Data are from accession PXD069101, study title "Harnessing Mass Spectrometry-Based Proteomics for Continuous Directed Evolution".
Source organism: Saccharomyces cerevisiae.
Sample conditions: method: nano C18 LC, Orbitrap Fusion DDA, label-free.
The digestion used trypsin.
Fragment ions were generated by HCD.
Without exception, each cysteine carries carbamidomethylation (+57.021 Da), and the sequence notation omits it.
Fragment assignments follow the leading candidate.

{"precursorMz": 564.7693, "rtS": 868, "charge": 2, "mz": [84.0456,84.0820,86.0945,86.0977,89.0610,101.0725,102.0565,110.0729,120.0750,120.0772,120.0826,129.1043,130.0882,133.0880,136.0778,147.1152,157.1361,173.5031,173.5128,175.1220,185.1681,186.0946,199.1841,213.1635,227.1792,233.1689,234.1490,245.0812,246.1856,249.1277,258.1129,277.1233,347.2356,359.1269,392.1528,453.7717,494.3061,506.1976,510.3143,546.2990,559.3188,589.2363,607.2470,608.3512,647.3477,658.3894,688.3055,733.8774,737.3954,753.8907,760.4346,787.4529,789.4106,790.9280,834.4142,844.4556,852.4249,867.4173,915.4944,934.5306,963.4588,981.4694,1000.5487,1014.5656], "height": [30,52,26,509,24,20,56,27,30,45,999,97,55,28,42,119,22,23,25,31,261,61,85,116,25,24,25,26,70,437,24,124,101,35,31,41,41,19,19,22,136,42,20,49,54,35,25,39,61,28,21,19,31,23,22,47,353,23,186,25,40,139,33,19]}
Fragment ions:
84.0456	immonium E-H2O
84.0820	immonium K-NH3
102.0565	immonium E
120.0826	immonium F
129.1043	y1-H2O
130.0882	y1-NH3
147.1152	y1
245.0812	int(ED)
246.1856	y2
249.1277	a2
277.1233	b2
347.2356	y3
359.1269	int(DEN)
392.1528	b3
494.3061	y4
506.1976	int(DENF)
608.3512	y5
737.3954	y6
834.4142	y7-H2O
852.4249	y7
963.4588	y8-H2O
981.4694	y8
Rank 1: FEDENFTVK
How sure: 0.99
Mods: none; Molecular formula: C51H73N11O18; Calculated mass: 1127.5135 Da; Explained intensity: 56%; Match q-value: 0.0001
Likely interfering peptide: IVAGEVPDSLK/2 at m/z 564.32, with b2 213.1635, y5 559.3188, y6 658.3894, y8 844.4556, y9 915.4944, y10 1014.5656